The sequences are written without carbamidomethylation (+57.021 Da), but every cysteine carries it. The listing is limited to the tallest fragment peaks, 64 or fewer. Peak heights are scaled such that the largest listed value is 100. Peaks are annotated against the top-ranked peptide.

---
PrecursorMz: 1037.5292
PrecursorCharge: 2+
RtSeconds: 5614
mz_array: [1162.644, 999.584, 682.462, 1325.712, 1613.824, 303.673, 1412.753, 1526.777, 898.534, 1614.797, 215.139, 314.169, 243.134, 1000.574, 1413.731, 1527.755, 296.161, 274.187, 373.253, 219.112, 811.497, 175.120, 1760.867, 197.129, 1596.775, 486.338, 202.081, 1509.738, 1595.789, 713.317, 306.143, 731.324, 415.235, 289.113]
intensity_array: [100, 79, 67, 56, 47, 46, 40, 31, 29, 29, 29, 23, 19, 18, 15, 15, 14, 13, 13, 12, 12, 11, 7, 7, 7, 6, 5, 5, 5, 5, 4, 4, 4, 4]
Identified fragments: 175.120: y1; 197.129: internal-PV; 202.081: internal-SN; 215.139: a2; 219.112: internal-AF; 243.134: b2; 274.187: y2; 289.113: internal-SNS; 296.161: b3-H2O; 306.143: internal-AFS; 314.169: b3; 373.253: y3; 486.338: y4; 682.462: y6; 731.324: b7-H2O; 811.497: y7; 898.534: y8; 999.584: y9; 1162.644: y10; 1325.712: y11; 1412.753: y12; 1509.738: y13-NH3; 1526.777: y13; 1595.789: y14-H2O; 1596.775: y14-NH3; 1613.824: y14; 1760.867: y15
Shortlist:
#1 EIAFSNSYYTSEPVLVVR | 99%
PTMs: none; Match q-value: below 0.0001; Source protein: ABC transporter substrate-binding protein/permease (IGS65_006610, A0AAX1K1S9); Neutral mass: 2073.044 Da; Order taken from the database: E1-I2, P13-V14

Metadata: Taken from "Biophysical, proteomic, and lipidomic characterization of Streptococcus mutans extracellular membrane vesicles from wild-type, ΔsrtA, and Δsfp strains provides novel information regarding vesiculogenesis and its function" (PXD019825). The specimen is from Streptococcus mutans serotype C. Sample conditions: material: cytoplasmic membrane; medium: Terleckyj defined medium; genotype: wild type. Enzyme: trypsin. The instrument in this experiment was Q Exactive HF.